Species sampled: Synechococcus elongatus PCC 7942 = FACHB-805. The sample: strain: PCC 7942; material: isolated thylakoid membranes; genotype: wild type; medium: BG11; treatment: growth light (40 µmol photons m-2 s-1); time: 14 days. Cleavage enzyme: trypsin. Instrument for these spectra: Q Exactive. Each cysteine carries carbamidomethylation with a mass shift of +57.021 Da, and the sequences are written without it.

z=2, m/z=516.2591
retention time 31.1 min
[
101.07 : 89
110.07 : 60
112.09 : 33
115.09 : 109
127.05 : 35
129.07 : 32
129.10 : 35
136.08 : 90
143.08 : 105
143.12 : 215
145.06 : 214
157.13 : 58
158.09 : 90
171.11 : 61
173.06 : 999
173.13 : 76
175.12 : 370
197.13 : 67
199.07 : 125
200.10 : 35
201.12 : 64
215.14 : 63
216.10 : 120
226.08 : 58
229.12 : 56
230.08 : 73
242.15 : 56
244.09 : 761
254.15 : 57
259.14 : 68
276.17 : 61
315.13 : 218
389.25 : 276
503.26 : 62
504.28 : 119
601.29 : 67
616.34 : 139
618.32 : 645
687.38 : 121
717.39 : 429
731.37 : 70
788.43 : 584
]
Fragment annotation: 175.12 is y1 +R | 276.17 is y2 +T | 389.25 is y3 +L | 504.28 is y4 +D | 618.32 is y5 +N | 717.39 is y6 +V | 788.43 is y7 +A | 173.06 is b2 +DG | 244.09 is b3 +A | 315.13 is b4 +A | 158.09 is y1-NH3 | 259.14 is y2-NH3 | 601.29 is y5-NH3 | 226.08 is b3-H2O | 145.06 is a2 | 216.10 is a3 | 101.07 is int GA-CO | 115.09 is int AA-CO | 129.07 is int GA | 143.08 is int AA | 143.12 is int AV-CO | 171.11 is int AV | 197.13 is int LT-H2O | 200.10 is int GAA | 201.12 is int DL-CO | 215.14 is int LT | 229.12 is int DL | 230.08 is int ND | 242.15 is int AAV | 112.09 is immonium R-NH3
Sequences that fit:
#1 DGAAVNDLTR | near certain
Mods: none
Formula: C41H70N14O17
Calculated mass: 1030.5043 Da
Mass error: -0.7 ppm
Intensity explained: 87%
Bond coverage: 8 of 9
Measured neutral mass: 1030.504 Da
Order not fixed by the main ion series: D1-G2